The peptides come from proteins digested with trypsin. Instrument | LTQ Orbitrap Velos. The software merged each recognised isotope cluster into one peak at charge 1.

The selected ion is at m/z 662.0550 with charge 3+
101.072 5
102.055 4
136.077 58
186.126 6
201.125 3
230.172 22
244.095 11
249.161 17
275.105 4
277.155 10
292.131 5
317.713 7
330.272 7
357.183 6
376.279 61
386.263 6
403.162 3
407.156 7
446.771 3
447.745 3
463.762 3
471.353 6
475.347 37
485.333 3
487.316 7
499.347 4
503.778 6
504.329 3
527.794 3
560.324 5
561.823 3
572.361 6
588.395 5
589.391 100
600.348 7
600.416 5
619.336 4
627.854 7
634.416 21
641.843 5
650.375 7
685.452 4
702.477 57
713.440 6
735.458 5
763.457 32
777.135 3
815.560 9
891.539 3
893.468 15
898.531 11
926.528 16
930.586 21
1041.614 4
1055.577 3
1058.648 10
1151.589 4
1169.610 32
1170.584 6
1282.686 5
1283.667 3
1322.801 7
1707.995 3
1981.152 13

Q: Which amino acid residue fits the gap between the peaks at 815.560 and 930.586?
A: A residue mass of 115.027, that of aspartate (D), matches the observed gap of 115.026.

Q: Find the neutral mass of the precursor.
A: Mass (neutral) 1983.143 Da, computed as (m/z − 1.00728) × 3.

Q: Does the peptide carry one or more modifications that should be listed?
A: Yes (a TMT 6/10/11-plex tag on K3 and a TMT 6/10/11-plex tag on K12).

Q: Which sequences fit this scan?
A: YLK[+229.1629]EYQDLLNVK[+229.1629] (confident)

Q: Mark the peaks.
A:
  101.072 imm(Q)
  102.055 imm(E)
  136.077 imm(Y)
  230.172 intact tag
  244.095 int. QD
  249.161 a2
  277.155 b2
  292.131 int. YQ
  317.713 b3(2+)
  376.279 y1
  407.156 int. YQD
  463.762 b5(2+)
  471.353 int. LK[+229.1629]
  475.347 y2
  527.794 b6(2+)
  572.361 y3-NH3
  589.391 y3
  634.416 b3
  641.843 b8(2+)
  650.375 int. K[+229.1629]EY
  685.452 y4-NH3
  702.477 y4
  763.457 b4
  815.560 y5
  898.531 a5
  926.528 b5
  930.586 y6
  1041.614 y7-NH3
  1058.648 y7
  1151.589 b7-H2O
  1169.610 b7
  1282.686 b8
  1707.995 y10

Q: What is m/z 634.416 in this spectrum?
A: The peak at m/z 634.416 belongs to b3, i.e. the first 3 residues (YLK), charge 1+.

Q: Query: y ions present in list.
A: y1, y2, y3, y4, y5, y6, y7 and y10.

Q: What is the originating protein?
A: Neurofilament light polypeptide (Nefl, P08551), residues 369 to 380.